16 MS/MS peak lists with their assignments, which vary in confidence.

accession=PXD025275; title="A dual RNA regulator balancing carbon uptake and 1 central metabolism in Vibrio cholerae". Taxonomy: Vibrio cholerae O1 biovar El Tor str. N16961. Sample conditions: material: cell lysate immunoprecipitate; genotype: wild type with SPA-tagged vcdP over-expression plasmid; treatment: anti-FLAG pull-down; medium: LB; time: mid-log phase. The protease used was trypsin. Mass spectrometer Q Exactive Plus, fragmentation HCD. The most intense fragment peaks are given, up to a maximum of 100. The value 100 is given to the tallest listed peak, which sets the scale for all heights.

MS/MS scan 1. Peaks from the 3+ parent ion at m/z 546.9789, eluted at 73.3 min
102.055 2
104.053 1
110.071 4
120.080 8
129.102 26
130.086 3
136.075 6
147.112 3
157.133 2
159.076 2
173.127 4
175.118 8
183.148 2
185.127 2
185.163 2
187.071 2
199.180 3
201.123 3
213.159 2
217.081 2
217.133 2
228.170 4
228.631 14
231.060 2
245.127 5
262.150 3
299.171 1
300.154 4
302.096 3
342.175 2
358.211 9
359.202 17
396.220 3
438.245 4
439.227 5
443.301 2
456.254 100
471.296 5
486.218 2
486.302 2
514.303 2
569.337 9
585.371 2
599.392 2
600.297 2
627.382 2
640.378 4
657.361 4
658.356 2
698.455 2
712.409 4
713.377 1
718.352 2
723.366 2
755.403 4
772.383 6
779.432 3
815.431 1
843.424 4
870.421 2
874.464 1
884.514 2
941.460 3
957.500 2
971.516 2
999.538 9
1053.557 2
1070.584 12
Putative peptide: VKPFLIADDALPPSR
Reliability: very strong
From protein: Succinate dehydrogenase iron-sulfur subunit (VC_2088, Q9KQB2)
Residues: 115-129
Precursor neutral mass: 1637.915 Da
Annotation:
120.080 immonium F
157.133 internal IA-CO
159.076 internal AD-CO
175.118 y(1)
185.127 internal IA
187.071 internal AD
228.170 b(2)
228.631 y(4) 2+
231.060 internal DD
245.127 y(2)-NH3
262.150 y(2)
300.154 internal IAD
302.096 internal ADD
342.175 y(3)-NH3
358.211 internal PFL
359.202 y(3)
438.245 y(4)-H2O
439.227 y(4)-NH3
456.254 y(4)
471.296 internal PFLI
486.302 internal KPFL
569.337 y(5)
585.371 b(5)
640.378 y(6)
657.361 internal PFLIAD
698.455 b(6)
755.403 y(7)
870.421 y(8)
884.514 b(8)
941.460 y(9)
999.538 b(9)
1053.557 b(10)-NH3
1070.584 b(10)

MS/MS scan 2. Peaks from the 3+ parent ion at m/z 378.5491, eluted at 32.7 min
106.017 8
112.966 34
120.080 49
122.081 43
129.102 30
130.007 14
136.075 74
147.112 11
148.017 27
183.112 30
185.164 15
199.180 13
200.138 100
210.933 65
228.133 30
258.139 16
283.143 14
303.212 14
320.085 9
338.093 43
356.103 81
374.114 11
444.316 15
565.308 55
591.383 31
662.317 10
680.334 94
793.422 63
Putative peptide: INLLDFDRK
Reliability: very strong
From protein: Dual-specificity RNA methyltransferase RlmN (rlmN, Q9KTX3)
Residues: 6-14
Precursor neutral mass: 1132.625 Da
Annotation:
120.080 immonium F
129.102 y(1)-H2O
147.112 y(1)
200.138 a(2)
228.133 b(2)
303.212 y(2)
565.308 y(4)
662.317 y(5)-H2O
680.334 y(5)
793.422 y(6)

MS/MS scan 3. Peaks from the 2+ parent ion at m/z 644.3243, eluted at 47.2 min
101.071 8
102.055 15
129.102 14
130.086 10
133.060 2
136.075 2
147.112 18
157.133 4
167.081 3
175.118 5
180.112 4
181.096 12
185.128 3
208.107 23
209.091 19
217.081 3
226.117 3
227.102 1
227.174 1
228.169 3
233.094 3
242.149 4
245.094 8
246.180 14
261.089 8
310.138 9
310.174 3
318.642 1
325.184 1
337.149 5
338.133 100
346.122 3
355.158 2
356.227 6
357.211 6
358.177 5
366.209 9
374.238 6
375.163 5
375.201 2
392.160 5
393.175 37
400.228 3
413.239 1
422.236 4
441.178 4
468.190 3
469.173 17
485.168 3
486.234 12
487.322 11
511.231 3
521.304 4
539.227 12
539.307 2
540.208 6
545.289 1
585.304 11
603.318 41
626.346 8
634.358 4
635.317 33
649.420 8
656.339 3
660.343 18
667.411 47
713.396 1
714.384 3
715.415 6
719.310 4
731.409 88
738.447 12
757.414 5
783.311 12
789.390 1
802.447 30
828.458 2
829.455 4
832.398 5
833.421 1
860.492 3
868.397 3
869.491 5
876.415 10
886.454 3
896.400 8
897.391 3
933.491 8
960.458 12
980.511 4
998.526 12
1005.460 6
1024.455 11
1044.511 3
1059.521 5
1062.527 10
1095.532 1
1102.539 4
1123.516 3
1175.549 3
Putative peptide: QPEMAPM(+15.99)LQVK
Reliability: very strong
From protein: ATP synthase subunit c (atpE, Q9KNH0)
Residues: 41-51
Precursor neutral mass: 1286.634 Da
Annotation:
101.071 a(1)
102.055 immonium E
129.102 y(1)-H2O
130.086 y(1)-NH3
147.112 y(1)
208.107 b(2)-H2O
209.091 b(2)-NH3
226.117 b(2)
227.102 internal PE
228.169 y(2)-H2O
233.094 internal EM-CO
242.149 internal LQ
245.094 internal PM(+15.99)
246.180 y(2)
261.089 internal EM
337.149 b(3)-H2O
338.133 b(3)-NH3
355.158 b(3)
356.227 y(3)-H2O
357.211 y(3)-NH3
358.177 internal PM(+15.99)L
366.209 y(6) 2+
374.238 y(3)
468.190 b(4)-H2O
469.173 b(4)-NH3
486.234 internal PM(+15.99)LQ
487.322 y(4)
539.227 b(5)-H2O
540.208 b(5)-NH3
585.304 internal PM(+15.99)LQV
634.358 y(5)
635.317 prec-H2O 2+
667.411 y(6)-CH4SO
714.384 y(6)-NH3
731.409 y(6)
738.447 y(7)-CH4SO
783.311 b(7)-H2O
802.447 y(7)
869.491 y(8)-CH4SO
896.400 b(8)-H2O
933.491 y(8)
998.526 y(9)-CH4SO
1024.455 b(9)-H2O
1044.511 y(9)-H2O
1062.527 y(9)
1123.516 b(10)-H2O

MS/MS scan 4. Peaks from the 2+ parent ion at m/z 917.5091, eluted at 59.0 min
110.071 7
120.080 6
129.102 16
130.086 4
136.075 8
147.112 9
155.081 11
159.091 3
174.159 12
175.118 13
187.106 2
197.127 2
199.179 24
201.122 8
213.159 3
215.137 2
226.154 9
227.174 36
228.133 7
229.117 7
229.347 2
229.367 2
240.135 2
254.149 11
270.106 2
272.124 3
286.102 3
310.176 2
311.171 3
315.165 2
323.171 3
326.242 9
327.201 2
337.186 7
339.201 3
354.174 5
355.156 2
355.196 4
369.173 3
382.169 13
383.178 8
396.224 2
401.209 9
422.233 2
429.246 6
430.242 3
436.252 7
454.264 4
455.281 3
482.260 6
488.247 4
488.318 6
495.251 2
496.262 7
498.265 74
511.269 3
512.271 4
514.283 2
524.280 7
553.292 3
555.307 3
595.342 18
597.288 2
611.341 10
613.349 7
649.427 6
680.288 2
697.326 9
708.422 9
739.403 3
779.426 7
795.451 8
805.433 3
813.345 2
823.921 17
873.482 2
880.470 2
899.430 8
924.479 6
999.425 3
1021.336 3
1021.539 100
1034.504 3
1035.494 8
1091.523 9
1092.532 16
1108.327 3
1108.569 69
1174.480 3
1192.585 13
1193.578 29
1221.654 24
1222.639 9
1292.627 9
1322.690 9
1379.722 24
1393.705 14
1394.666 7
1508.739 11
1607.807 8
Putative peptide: LIVEGTLSPGQQLPPER
Reliability: very strong
From protein: Pyruvate dehydrogenase complex repressor (VC_2415, Q9KPF3)
Residues: 22-38
Precursor neutral mass: 1833.004 Da
Annotation:
155.081 internal PG
175.118 y(1)
197.127 internal TL-H2O
199.179 a(2)
201.122 internal LS
213.159 internal IV
215.137 internal TL
227.174 b(2)
229.117 internal VE
326.242 b(3)
339.201 internal QLP
355.196 internal LSPG
401.209 y(3)
436.252 internal QLPP
455.281 b(4)
498.265 y(4)
511.269 y(9) 2+
524.280 internal PGQQL
595.342 b(6)-H2O
611.341 y(5)
613.349 b(6)
708.422 b(7)-H2O
739.403 y(6)
795.451 b(8)-H2O
924.479 y(8)
1021.539 y(9)
1091.523 y(10)-NH3
1108.569 y(10)
1221.654 y(11)
1322.690 y(12)
1379.722 y(13)
1508.739 y(14)
1607.807 y(15)

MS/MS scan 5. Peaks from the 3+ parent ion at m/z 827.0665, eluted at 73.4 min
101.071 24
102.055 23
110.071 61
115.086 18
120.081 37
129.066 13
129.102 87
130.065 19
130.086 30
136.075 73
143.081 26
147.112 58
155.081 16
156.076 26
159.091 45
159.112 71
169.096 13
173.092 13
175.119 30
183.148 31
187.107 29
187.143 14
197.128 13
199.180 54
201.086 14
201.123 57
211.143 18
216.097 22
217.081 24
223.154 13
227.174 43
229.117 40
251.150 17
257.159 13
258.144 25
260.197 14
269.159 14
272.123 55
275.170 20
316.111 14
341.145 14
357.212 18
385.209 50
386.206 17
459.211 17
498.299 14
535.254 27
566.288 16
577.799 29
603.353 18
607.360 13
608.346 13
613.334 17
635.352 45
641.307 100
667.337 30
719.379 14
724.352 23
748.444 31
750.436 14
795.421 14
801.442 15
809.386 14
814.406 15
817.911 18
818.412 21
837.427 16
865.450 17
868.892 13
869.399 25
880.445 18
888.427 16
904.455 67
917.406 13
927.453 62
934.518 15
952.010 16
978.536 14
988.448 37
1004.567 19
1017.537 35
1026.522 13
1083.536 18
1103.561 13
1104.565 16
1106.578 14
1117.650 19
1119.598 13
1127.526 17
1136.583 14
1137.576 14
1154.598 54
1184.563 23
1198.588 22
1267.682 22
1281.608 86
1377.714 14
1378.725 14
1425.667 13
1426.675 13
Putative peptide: M(+15.99)KAPWTADAPLPGGENFDYAALK
Reliability: strong
From protein: Glycerol-3-phosphate dehydrogenase (VC_A0657, Q9KLT4)
Residues: 386-408
Precursor neutral mass: 2478.178 Da
Annotation:
102.055 immonium E
120.081 immonium F
129.102 y(1)-H2O
130.086 y(1)-NH3
136.075 immonium Y
147.112 y(1)
159.091 immonium W
260.197 y(2)
341.145 internal PGGE
459.211 b(8) 2+
641.307 y(12) 2+
917.406 b(8)
988.448 b(9)
1127.526 y(10)
1184.563 y(11)
1198.588 b(11)
1281.608 y(12)

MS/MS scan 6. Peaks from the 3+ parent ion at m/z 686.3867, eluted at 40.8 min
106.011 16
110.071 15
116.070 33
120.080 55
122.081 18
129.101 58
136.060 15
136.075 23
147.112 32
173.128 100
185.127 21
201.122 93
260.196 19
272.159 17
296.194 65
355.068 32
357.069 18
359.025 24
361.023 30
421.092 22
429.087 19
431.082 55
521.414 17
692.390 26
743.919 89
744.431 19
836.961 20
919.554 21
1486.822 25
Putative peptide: ISLAADPVEEIKVGFDILK
Reliability: strong
From protein: 4-hydroxy-3-methylbut-2-en-1-yl diphosphate synthase (flavodoxin) (ispG, Q9KTX1)
Residues: 238-256
Precursor neutral mass: 2056.138 Da
Annotation:
120.080 immonium F
129.101 y(1)-H2O
147.112 y(1)
173.128 a(2)
185.127 internal LA
201.122 b(2)
260.196 y(2)
272.159 internal SLA
296.194 b(3)-H2O
692.390 y(6)
743.919 y(13) 2+
836.961 y(15) 2+
919.554 y(8)
1486.822 y(13)

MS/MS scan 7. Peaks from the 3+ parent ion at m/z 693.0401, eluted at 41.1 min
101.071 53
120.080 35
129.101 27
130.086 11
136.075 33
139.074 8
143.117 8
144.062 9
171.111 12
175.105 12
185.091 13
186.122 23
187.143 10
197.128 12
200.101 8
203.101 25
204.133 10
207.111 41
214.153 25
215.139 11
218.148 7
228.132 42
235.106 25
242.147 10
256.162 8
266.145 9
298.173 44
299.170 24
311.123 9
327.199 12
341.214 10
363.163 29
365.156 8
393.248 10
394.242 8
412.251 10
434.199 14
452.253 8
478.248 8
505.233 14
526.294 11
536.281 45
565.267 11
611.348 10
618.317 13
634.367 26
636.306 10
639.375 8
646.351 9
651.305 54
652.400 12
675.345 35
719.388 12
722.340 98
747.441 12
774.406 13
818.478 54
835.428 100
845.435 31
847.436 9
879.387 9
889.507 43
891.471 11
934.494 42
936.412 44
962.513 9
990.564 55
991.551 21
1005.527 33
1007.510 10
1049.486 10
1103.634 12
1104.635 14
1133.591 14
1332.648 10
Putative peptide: AYQAALGVAVQAVIADGFQGK
Reliability: very strong
From protein: Multifunctional CCA protein (cca, Q9KPC6)
Residues: 366-386
Precursor neutral mass: 2076.098 Da
Annotation:
101.071 immonium Q
120.080 immonium F
129.101 y(1)-H2O
130.086 y(1)-NH3
136.075 immonium Y
143.117 internal LG-CO
171.111 internal LG
186.122 y(2)-H2O
200.101 internal QA
204.133 y(2)
207.111 a(2)
228.132 internal VQ
235.106 b(2)
242.147 internal ALG
256.162 internal AAL
299.170 internal AVQ
327.199 internal GVAV
341.214 internal ALGV
363.163 b(3)
412.251 internal QAVI
434.199 b(4)
505.233 b(5)
536.281 y(5)
618.317 b(6)
651.305 y(6)
675.345 b(7)
722.340 y(7)
774.406 b(8)
835.428 y(8)
845.435 b(9)
934.494 y(9)
1005.527 y(10)
1133.591 y(11)

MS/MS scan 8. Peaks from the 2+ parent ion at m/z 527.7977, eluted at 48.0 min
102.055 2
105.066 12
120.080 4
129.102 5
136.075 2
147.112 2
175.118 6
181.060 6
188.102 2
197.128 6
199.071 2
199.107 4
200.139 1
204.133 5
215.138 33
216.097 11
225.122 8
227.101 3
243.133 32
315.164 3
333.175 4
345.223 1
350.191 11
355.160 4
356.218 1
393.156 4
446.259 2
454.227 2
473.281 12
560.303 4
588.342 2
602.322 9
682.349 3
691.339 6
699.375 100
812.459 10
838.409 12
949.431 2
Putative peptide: ELIPEQVAR
Reliability: very strong
From protein: Intracellular heme transport protein HutX (hutX, Q9KL40)
Residues: 175-183
Precursor neutral mass: 1053.581 Da
Annotation:
102.055 a(1)
175.118 y(1)
199.107 internal PE-CO
215.138 a(2)
225.122 b(2)-H2O
227.101 internal PE
243.133 b(2)
345.223 y(3)
350.191 y(6) 2+
355.160 internal PEQ
356.218 b(3)
454.227 internal PEQV
473.281 y(4)
602.322 y(5)
682.349 y(6)-NH3
699.375 y(6)
812.459 y(7)

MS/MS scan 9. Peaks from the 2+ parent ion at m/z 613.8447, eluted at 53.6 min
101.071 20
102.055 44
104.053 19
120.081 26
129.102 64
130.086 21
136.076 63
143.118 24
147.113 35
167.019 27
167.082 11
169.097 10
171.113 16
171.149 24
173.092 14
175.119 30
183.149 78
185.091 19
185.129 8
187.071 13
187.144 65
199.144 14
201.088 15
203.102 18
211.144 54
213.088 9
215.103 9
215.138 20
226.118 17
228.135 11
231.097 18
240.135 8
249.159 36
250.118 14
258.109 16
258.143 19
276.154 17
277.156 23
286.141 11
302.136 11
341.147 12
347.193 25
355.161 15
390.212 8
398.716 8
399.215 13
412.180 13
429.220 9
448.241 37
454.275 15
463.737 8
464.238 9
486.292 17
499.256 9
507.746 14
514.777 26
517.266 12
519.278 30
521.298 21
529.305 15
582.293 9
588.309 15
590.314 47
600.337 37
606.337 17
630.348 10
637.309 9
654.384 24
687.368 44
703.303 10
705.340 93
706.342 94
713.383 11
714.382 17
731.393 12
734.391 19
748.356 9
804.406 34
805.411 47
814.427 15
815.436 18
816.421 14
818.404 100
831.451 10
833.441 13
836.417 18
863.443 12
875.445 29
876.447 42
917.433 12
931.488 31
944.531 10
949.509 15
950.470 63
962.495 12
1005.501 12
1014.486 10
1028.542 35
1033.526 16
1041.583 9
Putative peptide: VVPLMSPEQVK
Reliability: very strong
From protein: NodB homology domain-containing protein (VC_0239, Q9KVA7)
Residues: 460-470
Precursor neutral mass: 1225.675 Da
Annotation:
101.071 immonium Q
102.055 immonium E
104.053 immonium M
129.102 y(1)-H2O
130.086 y(1)-NH3
147.113 y(1)
171.149 a(2)
199.144 b(2)
514.777 y(9) 2+
600.337 y(5)
687.368 y(6)
818.404 y(7)
931.488 y(8)
1028.542 y(9)

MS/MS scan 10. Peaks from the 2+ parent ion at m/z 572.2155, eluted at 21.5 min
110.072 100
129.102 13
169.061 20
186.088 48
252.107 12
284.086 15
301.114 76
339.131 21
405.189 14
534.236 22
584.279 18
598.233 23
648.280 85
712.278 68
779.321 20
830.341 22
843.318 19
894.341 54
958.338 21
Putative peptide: ANDMNEM(+15.99)M(+15.99)R
Reliability: very strong
From protein: Cytochrome c4 (VC_0112, Q9KVM9)
Residues: 193-201
Precursor neutral mass: 1142.416 Da
Annotation:
169.061 b(2)-NH3
186.088 b(2)
284.086 b(3)-NH3
301.114 b(3)
405.189 y(3)-CH4SO
534.236 y(4)-CH4SO
598.233 y(4)
648.280 y(5)-CH4SO
712.278 y(5)
779.321 y(6)-CH4SO
843.318 y(6)
894.341 y(7)-CH4SO
958.338 y(7)

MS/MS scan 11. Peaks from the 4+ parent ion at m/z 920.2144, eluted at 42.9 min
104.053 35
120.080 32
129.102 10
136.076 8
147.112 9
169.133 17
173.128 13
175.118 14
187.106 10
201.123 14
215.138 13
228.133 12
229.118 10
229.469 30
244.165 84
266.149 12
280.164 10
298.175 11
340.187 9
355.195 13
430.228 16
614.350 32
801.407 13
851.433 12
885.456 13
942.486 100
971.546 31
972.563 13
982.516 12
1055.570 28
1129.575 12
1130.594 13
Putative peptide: LSDKGLPFISVM(+15.99)TDPTMGGVSASLAMLGDINIGEPK
Reliability: very weak
Lower-ranked matches: LSDKGLPFISVMTDPTM(+15.99)GGVSASLAMLGDINIGEPK [very weak]; LSDKGLPFISVMTDPTMGGVSASLAM(+15.99)LGDINIGEPK [very weak]
The doubt is over which residue is modified.
From protein: Acetyl-coenzyme A carboxylase carboxyl transferase subunit beta (accD, Q9KTA3)
Residues: 189-224
Precursor neutral mass: 3676.828 Da
Annotation for the first candidate:
104.053 immonium M
120.080 immonium F
129.102 y(1)-H2O
147.112 y(1)
173.128 a(2)
187.106 y(3) 2+
201.123 b(2)
228.133 internal IN
229.118 internal DI
244.165 y(2)
355.195 y(3)-H2O
430.228 y(4)
614.350 b(6)
885.456 y(8)
942.486 y(9)
971.546 b(9)
1055.570 y(10)

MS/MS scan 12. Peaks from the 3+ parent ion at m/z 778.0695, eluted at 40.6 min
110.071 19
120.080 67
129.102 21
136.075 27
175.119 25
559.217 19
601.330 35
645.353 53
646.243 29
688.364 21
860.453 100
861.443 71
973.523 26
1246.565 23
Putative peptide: M(+15.99)IIQVSPAGSMDLLSQLEVER
Reliability: strong
From protein: Pyrimidine/purine nucleotide 5'-monophosphate nucleosidase (VC_0899, Q9KTK3)
Residues: 6-26
Precursor neutral mass: 2331.187 Da
Annotation:
175.119 y(1)
559.217 internal PAGSMD
601.330 b(5)
645.353 y(5)
688.364 b(6)
860.453 y(7)
973.523 y(8)
1246.565 b(12)

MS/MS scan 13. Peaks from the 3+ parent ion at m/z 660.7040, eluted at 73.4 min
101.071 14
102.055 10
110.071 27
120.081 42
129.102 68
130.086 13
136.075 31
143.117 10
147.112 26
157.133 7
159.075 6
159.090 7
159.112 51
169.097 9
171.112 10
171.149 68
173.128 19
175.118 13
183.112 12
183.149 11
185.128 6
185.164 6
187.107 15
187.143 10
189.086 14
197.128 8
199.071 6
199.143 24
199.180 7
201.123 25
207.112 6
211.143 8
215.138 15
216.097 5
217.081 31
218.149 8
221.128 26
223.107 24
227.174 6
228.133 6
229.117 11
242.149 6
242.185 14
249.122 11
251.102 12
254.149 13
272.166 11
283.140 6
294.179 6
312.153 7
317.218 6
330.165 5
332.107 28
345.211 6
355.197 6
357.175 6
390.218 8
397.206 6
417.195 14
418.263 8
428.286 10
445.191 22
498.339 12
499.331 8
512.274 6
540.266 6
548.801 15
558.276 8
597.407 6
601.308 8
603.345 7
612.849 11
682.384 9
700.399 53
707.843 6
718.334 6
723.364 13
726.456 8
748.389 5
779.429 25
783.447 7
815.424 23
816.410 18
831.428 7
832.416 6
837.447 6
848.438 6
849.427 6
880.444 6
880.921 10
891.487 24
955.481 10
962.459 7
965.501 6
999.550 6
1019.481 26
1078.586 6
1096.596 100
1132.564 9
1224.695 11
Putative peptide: VVSEDILKPGTDEVLIPR
Reliability: very strong
From protein: DNA-directed RNA polymerase subunit beta' (rpoC, Q9KV29)
Residues: 843-860
Precursor neutral mass: 1979.090 Da
Annotation:
102.055 immonium E
171.149 a(2)
175.118 y(1)
199.143 b(2)
332.107 internal SED
397.206 b(4)-H2O
445.191 internal SEDI
498.339 y(4)
548.801 y(10) 2+
597.407 y(5)
612.849 y(11) 2+
726.456 y(6)
783.447 y(14) 2+
891.487 y(16) 2+
999.550 y(9)
1078.586 y(10)-H2O
1096.596 y(10)
1224.695 y(11)

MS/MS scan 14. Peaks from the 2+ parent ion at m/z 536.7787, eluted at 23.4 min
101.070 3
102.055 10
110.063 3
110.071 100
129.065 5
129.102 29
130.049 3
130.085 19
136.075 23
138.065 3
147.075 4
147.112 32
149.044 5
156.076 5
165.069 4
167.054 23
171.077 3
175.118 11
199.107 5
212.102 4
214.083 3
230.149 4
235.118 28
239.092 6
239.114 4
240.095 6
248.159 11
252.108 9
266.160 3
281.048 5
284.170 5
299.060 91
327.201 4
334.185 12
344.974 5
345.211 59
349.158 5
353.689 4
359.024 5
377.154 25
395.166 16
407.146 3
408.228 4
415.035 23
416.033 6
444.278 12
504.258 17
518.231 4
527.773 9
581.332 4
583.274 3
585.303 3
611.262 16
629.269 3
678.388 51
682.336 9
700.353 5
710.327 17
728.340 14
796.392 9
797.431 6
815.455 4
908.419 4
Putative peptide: EQHPHVPTK
Reliability: very strong
From protein: Lipoyl synthase (lipA, Q9KTF9)
Residues: 223-231
Precursor neutral mass: 1071.543 Da
Annotation:
101.070 immonium Q
102.055 a(1)
110.071 immonium H
129.102 y(1)-H2O
130.085 y(1)-NH3
147.112 y(1)
199.107 internal PT
230.149 y(2)-H2O
235.118 internal HP
240.095 b(2)-H2O
248.159 y(2)
327.201 y(3)-H2O
334.185 internal PHV
345.211 y(3)
377.154 b(3)-H2O
395.166 b(3)
408.228 y(7) 2+
444.278 y(4)
527.773 prec-H2O 2+
581.332 y(5)
611.262 b(5)-H2O
629.269 b(5)
678.388 y(6)
710.327 b(6)-H2O
728.340 b(6)
797.431 y(7)-H2O
815.455 y(7)
908.419 b(8)-H2O

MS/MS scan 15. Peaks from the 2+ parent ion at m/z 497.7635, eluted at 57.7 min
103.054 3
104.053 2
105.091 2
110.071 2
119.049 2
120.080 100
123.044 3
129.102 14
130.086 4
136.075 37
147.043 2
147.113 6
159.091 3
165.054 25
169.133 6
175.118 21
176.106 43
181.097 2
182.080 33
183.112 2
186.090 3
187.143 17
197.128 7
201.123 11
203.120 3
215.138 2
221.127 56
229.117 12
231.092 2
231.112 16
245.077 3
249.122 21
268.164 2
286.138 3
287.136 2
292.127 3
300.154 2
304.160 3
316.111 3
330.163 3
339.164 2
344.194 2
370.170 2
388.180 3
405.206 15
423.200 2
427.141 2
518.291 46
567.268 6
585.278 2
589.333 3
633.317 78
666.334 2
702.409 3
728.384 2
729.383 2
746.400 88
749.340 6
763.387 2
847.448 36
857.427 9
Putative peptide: FTIDLTER
Reliability: very strong
From protein: Chaperone protein ClpB (clpB, Q9KU18)
Residues: 164-171
Precursor neutral mass: 993.512 Da
Annotation:
120.080 immonium F
175.118 y(1)
187.143 internal TI-CO
197.128 internal TI-H2O
201.123 internal ID-CO
215.138 internal TI
221.127 a(2)
229.117 internal ID
231.112 b(2)-H2O
249.122 b(2)
287.136 y(2)-NH3
304.160 y(2)
330.163 internal TID
344.194 b(3)-H2O
388.180 y(3)-NH3
405.206 y(3)
518.291 y(4)
633.317 y(5)
728.384 y(6)-H2O
746.400 y(6)
847.448 y(7)

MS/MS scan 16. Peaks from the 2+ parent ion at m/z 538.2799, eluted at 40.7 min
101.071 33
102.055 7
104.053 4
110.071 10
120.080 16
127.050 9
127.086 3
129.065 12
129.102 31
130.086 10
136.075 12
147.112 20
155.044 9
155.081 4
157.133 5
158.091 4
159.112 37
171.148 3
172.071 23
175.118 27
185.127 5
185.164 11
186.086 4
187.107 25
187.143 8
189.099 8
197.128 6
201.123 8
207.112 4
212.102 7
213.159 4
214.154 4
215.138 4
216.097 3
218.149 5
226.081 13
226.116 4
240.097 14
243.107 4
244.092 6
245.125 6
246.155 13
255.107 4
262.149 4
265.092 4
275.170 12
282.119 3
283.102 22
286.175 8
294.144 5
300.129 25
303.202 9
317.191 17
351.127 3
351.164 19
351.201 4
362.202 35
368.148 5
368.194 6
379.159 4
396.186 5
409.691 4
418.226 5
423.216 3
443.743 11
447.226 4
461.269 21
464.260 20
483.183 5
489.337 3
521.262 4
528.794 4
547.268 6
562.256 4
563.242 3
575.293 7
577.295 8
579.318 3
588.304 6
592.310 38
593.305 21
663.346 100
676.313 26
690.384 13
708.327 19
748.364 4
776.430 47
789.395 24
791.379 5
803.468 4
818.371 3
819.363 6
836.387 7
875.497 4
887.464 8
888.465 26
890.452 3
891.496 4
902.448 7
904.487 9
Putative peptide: GNQLAMVSGAK
Reliability: very strong
Precursor neutral mass: 1074.545 Da
Annotation:
101.071 immonium Q
104.053 immonium M
129.102 y(1)-H2O
130.086 y(1)-NH3
147.112 y(1)
155.044 b(2)-NH3
172.071 b(2)
201.123 y(2)-NH3
216.097 internal SGA
218.149 y(2)
275.170 y(3)
282.119 b(3)-H2O
283.102 b(3)-NH3
300.129 b(3)
362.202 y(4)
396.186 b(4)-NH3
443.743 y(9)-H2O 2+
461.269 y(5)
592.310 y(6)
663.346 y(7)
776.430 y(8)
887.464 y(9)-NH3
904.487 y(9)